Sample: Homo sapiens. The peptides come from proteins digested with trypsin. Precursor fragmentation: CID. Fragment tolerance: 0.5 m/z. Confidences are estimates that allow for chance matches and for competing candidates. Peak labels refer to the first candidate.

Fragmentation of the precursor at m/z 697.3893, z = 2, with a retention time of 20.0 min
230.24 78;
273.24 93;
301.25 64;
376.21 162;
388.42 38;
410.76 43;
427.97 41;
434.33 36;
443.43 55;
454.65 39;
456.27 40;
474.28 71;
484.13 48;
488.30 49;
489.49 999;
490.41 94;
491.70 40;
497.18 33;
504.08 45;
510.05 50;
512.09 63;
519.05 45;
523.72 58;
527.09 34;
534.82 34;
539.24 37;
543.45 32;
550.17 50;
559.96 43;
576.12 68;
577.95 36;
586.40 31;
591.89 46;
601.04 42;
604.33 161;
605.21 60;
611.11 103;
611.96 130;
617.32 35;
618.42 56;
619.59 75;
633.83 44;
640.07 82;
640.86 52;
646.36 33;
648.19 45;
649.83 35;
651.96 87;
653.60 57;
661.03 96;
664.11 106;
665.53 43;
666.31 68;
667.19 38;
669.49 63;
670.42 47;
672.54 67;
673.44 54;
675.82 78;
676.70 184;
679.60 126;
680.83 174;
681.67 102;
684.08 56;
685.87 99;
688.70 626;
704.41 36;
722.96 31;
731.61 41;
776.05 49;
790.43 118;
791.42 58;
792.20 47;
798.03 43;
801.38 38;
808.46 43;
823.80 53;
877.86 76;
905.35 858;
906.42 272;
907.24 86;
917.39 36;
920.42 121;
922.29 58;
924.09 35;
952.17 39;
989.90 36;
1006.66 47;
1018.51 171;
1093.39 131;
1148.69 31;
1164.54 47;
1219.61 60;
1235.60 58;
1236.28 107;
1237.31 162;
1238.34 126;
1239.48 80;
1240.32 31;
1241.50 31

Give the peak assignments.
y(1)	376.21
y(2)	489.49
y(4)	790.43
y(7)	1093.39
b(1)	301.25
b(6)	905.35
b(7)	1018.51
a(1)	273.24
y(3) or b(4)	604.33
p-18^2	688.70
y(2) M+1	490.41
y(4) M+1	791.42
b(6) M+1	906.42

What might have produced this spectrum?
(tmt)-ASSEWDIK(tmt)
Est. probability: 98%
Also possible: none

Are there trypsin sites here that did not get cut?
No missed cleavages.